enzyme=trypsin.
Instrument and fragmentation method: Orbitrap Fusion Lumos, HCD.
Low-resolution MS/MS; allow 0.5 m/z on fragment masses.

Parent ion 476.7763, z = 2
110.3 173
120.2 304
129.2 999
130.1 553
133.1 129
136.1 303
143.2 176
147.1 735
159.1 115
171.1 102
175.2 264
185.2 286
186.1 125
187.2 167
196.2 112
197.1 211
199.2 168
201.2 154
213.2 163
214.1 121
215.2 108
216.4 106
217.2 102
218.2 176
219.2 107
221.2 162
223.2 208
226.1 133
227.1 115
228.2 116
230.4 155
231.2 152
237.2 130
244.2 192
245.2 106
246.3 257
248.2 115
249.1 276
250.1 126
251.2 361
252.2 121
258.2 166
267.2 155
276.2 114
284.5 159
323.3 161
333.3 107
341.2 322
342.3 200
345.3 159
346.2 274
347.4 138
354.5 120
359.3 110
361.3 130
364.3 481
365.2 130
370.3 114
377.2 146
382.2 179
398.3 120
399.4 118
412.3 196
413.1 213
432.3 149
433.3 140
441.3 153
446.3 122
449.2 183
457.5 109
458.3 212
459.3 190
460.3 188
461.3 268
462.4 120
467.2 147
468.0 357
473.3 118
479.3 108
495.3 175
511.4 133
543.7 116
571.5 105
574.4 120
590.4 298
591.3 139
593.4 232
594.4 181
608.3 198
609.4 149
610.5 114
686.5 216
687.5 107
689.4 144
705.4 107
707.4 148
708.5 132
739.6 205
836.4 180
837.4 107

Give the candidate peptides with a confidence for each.
EHDILVVK (prob. 99%)

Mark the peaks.
129.2 -> y1-H2O+, 147.1 -> y1+, 364.3 -> b3-H2O+, 468.0 -> p-H2O++, 249.1 -> b2-H2O+, 246.3 -> y2+, 686.5 -> y6+, 458.3 -> y4+, 608.3 -> b5+, 382.2 -> b3+, 495.3 -> b4+, 345.3 -> y3+, 267.2 -> b2+, 707.4 -> b6+, 689.4 -> b6-H2O+, 365.2 -> b3-H2O+ isotope, 228.2 -> y2-H2O+, 687.5 -> y6+ isotope, 571.5 -> y5+

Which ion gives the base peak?
That peak, m/z 129.2, is y1-H2O+: the last residue (K), charge 1+ after loss of water.

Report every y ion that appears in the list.
y1, y2, y3, y4, y5 and y6.

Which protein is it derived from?
Creatinase (A0A913YJE0), residues 403 to 410.

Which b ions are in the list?
b2, b3, b4, b5 and b6.